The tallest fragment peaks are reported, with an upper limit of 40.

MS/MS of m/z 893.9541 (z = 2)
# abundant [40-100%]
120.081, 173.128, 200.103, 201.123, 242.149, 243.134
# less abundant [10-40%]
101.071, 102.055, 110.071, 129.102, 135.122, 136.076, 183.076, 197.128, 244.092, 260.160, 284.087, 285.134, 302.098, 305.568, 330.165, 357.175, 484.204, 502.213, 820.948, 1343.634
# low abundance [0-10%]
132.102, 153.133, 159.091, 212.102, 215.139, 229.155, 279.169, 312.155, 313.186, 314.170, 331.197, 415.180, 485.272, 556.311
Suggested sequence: SLEGDLEDLKDQIAQL [90%]
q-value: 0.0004 | Protein: Lamin-B1 (Lmnb1, P14733) | Location: 159-174 | Organism: Mus musculus | Observed mass: 1785.894 Da
Assigned peaks:
* 173.128 = a2
* 201.123 = b2
* 242.149 = y2-H2O
* 243.134 = y2-NH3
* 101.071 = imm(Q)
* 260.160 = y2
* 302.098 = int(EGD)
* 484.204 = b5-H2O
* 284.087 = int(EGD-H2O)
* 330.165 = b3
* 1343.634 = b12
* 102.055 = imm(E)
* 357.175 = int(DQI)
* 502.213 = b5
* 314.170 = y3-NH3
* 132.102 = y1
* 312.155 = b3-H2O
* 331.197 = y3
* 485.272 = int(LKDQ)
* 415.180 = int(LEGD)
* 313.186 = y3-H2O

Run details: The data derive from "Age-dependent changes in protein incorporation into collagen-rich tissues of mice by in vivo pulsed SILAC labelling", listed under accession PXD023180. Sample from Mus musculus. Sample details: treatment: pulsed SILAC heavy lysine diet. Protein digestion was performed with trypsin. Fragmentation type: HCD.